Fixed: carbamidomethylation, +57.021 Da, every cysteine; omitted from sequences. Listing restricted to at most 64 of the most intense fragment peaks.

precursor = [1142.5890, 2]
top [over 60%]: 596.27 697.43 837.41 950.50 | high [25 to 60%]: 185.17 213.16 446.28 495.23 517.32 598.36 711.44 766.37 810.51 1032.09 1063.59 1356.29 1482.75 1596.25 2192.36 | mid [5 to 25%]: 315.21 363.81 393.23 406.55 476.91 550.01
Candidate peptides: {"IVLGGFSQGGAM(+15.99)SLLAGLTCTSK": "high"}
Modifications: oxidation on M12
Precursor mass error: +1.4 ppm
Backbone bonds with an ion: 8 of 22
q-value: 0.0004
From protein: Acyl-protein thioesterase 1 (FGRAMPH1_01T20223, Q4I8Q4)
Residues: 119-141
Assignments: y4 (495.23); y5 (596.27); y7 (766.37); y8 (837.41); y9 (950.50); y10 (1063.59); y15 (1482.75); b2 (213.16); a2 (185.17)

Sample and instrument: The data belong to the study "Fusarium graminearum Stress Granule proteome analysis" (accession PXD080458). Species: Fusarium graminearum. Conditions of this sample: extract: stress granule-enriched fraction. Protein digestion was performed with trypsin. Acquired on Q Exactive.